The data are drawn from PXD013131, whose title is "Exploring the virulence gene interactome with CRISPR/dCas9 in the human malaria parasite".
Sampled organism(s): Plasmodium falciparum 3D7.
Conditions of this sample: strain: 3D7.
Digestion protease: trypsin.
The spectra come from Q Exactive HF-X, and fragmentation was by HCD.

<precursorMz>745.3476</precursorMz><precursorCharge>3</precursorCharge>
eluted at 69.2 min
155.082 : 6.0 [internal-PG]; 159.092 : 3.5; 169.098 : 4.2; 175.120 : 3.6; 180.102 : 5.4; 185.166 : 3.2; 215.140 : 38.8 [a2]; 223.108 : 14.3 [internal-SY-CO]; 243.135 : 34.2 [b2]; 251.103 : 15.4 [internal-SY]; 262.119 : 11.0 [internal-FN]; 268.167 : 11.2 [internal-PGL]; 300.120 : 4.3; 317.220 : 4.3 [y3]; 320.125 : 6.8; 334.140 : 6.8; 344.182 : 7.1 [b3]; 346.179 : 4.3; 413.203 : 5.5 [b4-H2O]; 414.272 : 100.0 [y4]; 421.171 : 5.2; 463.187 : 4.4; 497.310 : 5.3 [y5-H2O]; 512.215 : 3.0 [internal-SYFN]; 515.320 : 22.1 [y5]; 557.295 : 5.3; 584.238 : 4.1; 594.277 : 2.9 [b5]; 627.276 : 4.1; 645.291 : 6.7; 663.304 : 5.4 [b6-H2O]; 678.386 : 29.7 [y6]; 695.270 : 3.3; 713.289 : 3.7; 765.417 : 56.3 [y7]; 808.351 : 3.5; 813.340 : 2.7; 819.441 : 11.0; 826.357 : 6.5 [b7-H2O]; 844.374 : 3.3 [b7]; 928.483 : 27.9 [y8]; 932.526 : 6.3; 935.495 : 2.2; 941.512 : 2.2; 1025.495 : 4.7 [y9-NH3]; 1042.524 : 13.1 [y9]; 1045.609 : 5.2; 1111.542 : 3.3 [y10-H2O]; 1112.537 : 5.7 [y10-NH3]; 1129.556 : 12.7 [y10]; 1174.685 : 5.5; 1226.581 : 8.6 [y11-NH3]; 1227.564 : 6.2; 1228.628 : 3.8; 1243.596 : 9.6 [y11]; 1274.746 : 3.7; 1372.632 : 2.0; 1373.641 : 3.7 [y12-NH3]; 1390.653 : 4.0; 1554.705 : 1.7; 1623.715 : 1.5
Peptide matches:
  IETSYSYFNSNYSYTPGLK [99%]
Modifications: none | Calculated monoisotopic mass: 2233.0215 Da | Error: -0.3 ppm | Explained intensity: 77% | From protein: DNA/RNA-binding protein ALBA4 (ALBA4, A0A5K1K8Y8) | Residues: 81-99 | Observed mass: 2233.021 Da | Order not shown by the fragments: I1-E2, S4-Y5, S6-Y7, G17-K19